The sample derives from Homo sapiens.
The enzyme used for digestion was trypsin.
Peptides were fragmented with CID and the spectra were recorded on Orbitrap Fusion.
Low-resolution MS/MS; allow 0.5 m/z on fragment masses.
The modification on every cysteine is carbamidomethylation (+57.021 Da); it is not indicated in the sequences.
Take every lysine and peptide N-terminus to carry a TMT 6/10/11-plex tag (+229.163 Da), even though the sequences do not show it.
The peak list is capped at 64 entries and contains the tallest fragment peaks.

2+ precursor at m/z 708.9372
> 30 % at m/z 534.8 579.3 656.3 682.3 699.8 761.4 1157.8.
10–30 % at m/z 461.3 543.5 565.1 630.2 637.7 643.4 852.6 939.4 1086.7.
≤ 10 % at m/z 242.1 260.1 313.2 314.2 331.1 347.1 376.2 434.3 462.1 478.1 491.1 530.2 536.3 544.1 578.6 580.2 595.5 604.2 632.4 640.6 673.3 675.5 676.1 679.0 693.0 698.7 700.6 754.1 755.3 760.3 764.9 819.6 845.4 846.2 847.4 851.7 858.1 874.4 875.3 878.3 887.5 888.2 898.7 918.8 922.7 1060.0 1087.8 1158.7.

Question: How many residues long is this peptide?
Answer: Length: 11 residues.

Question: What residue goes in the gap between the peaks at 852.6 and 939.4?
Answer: The match is serine (S): gap 86.8, residue mass 87.0.

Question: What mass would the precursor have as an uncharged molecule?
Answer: That works out to 1415.860 Da: (m/z − 1.00728) × 2.

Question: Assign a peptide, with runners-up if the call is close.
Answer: LVTLPVSFAQL
Assignment confidence: confident
Runners-up: none

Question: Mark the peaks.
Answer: y(2)-H2O (242.1) | y(2) (260.1) | y(3)-H2O (313.2) | y(3) (331.1) | y(4)-NH3 (461.3) | y(4) (478.1) | b(3) (543.5) | y(5) (565.1) | b(4) (656.3) | precursor-H2O^2+ (699.8) | y(7) (761.4) | b(6) (852.6) | y(8) (874.4) | b(7) (939.4) | b(8) (1086.7) | b(8) M+1 (1087.8) | b(9) (1157.8) | b(9) M+1 (1158.7)